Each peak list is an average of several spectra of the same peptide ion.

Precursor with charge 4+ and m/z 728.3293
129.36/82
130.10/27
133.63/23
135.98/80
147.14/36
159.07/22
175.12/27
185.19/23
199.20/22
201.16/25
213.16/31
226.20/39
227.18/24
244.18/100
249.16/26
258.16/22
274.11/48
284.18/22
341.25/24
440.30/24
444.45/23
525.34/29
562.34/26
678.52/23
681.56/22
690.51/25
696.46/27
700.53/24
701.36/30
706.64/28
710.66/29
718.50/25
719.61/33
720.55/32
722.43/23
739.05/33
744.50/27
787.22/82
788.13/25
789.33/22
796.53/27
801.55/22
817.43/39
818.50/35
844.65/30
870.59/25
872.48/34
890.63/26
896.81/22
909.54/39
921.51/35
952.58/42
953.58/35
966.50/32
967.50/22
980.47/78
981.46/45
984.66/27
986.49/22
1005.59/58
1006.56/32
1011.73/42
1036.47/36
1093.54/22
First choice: DWDDREYIEDPDEVKPEGYDSIPK
Reliability: very high, 99%
Matched intensity: 37%
Bonds covered: 11 of 23
Order not fixed by the main ion series: D1-W2, D3-E6, E9-P11, E13-K15, P16-G18, Y19-D20, S21-I22
Assigned peaks:
ion	m/z
y1+ +K	147.14
y2+ +P	244.18
y4+ +SI	444.45
y6+ +YD	722.43
y9+ +PEG	1005.59
y12++ +EVK	681.56
y13++ +D	739.05
y16++ +EDP	909.54
y22+++	870.59
b6+	817.43
b7+ +Y	980.47
b8+ +I	1093.54
y2-H2O+	226.20
b2-H2O+	284.18
a2+	274.11
imm(Y)	135.98
imm(W)	159.07
b7+ iso1	981.46
y9+ iso1	1006.56

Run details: The sample is from Zea mays. Note that fragmentation was by HCD. Fragments were measured at unit resolution, so match them within 0.5 m/z.